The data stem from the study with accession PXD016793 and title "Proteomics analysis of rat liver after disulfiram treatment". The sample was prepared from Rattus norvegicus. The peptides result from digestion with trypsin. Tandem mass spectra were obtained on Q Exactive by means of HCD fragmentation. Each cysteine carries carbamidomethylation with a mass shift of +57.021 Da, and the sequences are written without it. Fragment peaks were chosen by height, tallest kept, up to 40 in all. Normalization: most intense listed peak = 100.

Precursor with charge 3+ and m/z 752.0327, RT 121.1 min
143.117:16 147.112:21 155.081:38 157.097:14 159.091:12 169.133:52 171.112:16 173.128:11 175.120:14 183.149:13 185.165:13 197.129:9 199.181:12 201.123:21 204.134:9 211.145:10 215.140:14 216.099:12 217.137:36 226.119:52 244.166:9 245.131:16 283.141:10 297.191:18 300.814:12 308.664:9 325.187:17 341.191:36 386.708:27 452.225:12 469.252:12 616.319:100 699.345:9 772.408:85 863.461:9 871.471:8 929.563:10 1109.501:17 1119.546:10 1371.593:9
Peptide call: MAIGIDLGTTYSCVGVFQHGK
ID confidence: fairly confident
Theoretical neutral mass: 2253.0922 Da; Precursor mass error: -7.1 ppm; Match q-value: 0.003; Protein: Heat shock 70 kDa protein 1-like (Hspa1l, P55063); Residues the ladder does not order: M1-C13, G15-V16
Explained peaks:
147.112	y1
204.134	y2
341.191	y3
469.252	y4
616.319	y5
308.664	y5²⁺
772.408	y7
386.708	y7²⁺
871.471	y8
452.225	y4-NH3